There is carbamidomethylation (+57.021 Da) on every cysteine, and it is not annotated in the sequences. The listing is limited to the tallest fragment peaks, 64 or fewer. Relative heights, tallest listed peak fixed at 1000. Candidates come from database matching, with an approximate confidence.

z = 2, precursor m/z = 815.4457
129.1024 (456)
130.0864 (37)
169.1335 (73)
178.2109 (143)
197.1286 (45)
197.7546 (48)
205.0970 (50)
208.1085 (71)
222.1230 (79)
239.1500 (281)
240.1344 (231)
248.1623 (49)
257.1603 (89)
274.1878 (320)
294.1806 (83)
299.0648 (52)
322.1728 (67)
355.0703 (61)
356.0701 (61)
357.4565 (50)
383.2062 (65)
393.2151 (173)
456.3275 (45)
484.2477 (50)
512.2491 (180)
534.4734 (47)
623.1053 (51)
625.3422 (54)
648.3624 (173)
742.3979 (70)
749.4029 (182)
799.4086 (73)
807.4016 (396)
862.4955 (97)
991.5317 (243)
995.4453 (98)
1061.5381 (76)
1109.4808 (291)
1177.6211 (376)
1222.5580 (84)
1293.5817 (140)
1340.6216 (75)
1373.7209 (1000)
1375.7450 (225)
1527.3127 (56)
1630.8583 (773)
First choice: KQPVWEITGTELTK - 99%
Modified residues: none | Molecular formula: C74H120N18O23 | Precursor mass error: -0.3 ppm | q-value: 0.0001 | Observed mass: 1628.877 Da | Residues whose order the peaks leave open: K1-Q2, P3-V4, G9-L12
Annotation:
129.1024 (456) <y1-H2O>
130.0864 (37) <y1-NH3>
169.1335 (73) <?>
178.2109 (143) <?>
197.1286 (45) <?>
197.7546 (48) <?>
205.0970 (50) <?>
208.1085 (71) <?>
222.1230 (79) <?>
239.1500 (281) <b2-H2O>
240.1344 (231) <b2-NH3>
248.1623 (49) <y2>
257.1603 (89) <b2>
274.1878 (320) <?>
294.1806 (83) <?>
299.0648 (52) <?>
322.1728 (67) <?>
355.0703 (61) <?>
356.0701 (61) <?>
357.4565 (50) <?>
383.2062 (65) <?>
393.2151 (173) <?>
456.3275 (45) <?>
484.2477 (50) <?>
512.2491 (180) <?>
534.4734 (47) <?>
623.1053 (51) <?>
625.3422 (54) <internal-PVWEI>
648.3624 (173) <y6>
742.3979 (70) <b13++>
749.4029 (182) <y7>
799.4086 (73) <?>
807.4016 (396) <?>
862.4955 (97) <y8>
991.5317 (243) <y9>
995.4453 (98) <?>
1061.5381 (76) <?>
1109.4808 (291) <?>
1177.6211 (376) <y10>
1222.5580 (84) <?>
1293.5817 (140) <?>
1340.6216 (75) <?>
1373.7209 (1000) <y12>
1375.7450 (225) <?>
1527.3127 (56) <?>
1630.8583 (773) <?>

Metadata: The study's record names Spodoptera frugiperda and Trichoplusia ni. Conditions of this sample: strain: High Five; material: cells; extract: tryptic peptides, high pH reversed-phase prefractionated; method: MaxQuant Andromeda peak list, HCD FTMS. enzyme=trypsin. Peaks come from MaxQuant's processed lists, in which most multiply charged fragments are given as 1+.